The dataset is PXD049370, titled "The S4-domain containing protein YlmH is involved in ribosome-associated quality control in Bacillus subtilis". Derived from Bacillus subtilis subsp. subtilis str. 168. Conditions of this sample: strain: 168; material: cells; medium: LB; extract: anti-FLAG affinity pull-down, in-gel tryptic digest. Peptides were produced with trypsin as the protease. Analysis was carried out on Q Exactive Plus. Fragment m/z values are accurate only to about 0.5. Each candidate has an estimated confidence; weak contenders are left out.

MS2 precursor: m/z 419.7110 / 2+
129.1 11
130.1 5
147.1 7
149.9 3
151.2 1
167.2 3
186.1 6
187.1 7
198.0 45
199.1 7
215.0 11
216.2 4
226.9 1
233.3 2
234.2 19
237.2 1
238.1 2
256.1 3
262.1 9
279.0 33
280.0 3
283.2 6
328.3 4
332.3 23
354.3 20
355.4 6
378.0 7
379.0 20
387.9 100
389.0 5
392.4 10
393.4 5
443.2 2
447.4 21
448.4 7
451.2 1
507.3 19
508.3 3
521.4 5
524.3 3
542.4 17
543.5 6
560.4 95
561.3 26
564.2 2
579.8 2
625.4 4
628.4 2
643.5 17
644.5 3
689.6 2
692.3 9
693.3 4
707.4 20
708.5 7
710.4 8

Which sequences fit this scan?
MM(ox)IDGKK (confidence 99%)

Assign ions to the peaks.
147.1 y1, 332.3 y3, 447.4 y4, 560.4 y5, 707.4 y6, 354.3 y6++, 279.0 b2, 507.3 b4, 564.2 b5, 692.3 b6, 129.1 y1-H2O, 542.4 y5-H2O, 262.1 b2-NH3, 448.4 y4 isotope, 508.3 b4 isotope, 543.5 y5-H2O isotope, 561.3 y5 isotope, 693.3 b6 isotope, 708.5 y6 isotope